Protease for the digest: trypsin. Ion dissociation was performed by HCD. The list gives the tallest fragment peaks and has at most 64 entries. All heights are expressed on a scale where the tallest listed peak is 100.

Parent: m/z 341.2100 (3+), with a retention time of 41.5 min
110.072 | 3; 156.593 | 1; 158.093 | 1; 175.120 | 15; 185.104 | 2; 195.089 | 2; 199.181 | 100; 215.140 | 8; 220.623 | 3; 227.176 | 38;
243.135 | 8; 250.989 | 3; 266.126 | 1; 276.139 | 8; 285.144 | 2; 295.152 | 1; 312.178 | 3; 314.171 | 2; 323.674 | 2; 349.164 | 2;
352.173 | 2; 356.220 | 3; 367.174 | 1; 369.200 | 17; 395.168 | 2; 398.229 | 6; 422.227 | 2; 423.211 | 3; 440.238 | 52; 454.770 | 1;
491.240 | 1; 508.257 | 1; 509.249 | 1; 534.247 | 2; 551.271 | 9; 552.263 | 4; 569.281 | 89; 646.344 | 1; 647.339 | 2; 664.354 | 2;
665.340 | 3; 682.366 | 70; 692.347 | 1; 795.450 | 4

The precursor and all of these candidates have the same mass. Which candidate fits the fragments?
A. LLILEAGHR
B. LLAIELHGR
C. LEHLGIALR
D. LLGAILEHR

Candidate A, LLILEAGHR.

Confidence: 99%
Peak identities: 175.120 y1, 312.178 y2, 156.593 y2²⁺, 369.200 y3, 185.104 y3²⁺, 440.238 y4, 220.623 y4²⁺, 569.281 y5, 285.144 y5²⁺, 682.366 y6, 795.450 y7, 398.229 y7²⁺, 454.770 y8²⁺, 227.176 b2, 158.093 y1-NH3, 295.152 y2-NH3, 352.173 y3-NH3, 422.227 y4-H2O, 423.211 y4-NH3, 551.271 y5-H2O, 276.139 y5-H2O²⁺, 664.354 y6-H2O, 665.340 y6-NH3, 199.181 a2, 195.089 int(GH), 215.140 int(LE-CO), 243.135 int(LE), 266.126 int(AGH), 314.171 int(LEA), 356.220 int(ILE), 395.168 int(EAGH), 110.072 imm H